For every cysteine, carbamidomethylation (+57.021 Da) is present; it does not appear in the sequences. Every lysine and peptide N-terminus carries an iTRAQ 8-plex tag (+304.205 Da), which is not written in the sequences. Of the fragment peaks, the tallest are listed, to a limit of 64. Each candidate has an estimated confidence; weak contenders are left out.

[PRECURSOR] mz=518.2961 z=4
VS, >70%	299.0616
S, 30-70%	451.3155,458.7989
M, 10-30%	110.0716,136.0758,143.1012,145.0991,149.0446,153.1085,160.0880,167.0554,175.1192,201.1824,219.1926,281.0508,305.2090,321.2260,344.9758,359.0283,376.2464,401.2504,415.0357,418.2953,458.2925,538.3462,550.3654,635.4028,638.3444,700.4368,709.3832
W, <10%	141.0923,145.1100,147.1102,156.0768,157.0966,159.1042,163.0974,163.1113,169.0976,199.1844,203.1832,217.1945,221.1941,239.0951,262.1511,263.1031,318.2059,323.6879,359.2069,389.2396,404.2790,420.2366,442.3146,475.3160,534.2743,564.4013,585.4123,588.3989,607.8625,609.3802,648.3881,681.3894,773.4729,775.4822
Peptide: AFDAFDTDKK - 0.90
Modifications: only the fixed ones | Molecular formula: C73[13C]21H148N21[15N]3O27 | Precursor error: -0.4 ppm | Explained intensity: 14% | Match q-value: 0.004 | Measured neutral mass: 2069.155 Da | Stretches of unproven order: F2-D3, D6-D8
Matched peaks:
mz,ion
451.32,y1
442.31,y2²⁺
607.86,y5²⁺
681.39,y6²⁺
376.25,b1
638.34,b3
709.38,b4

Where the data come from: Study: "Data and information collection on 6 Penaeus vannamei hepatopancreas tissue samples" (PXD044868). Taxon: Penaeus vannamei. Conditions of this sample: material: hepatopancreas; treatment: white spot syndrome virus infection; time: 12 h post infection. The enzyme used for digestion was trypsin. Spectrometer: Q Exactive HF.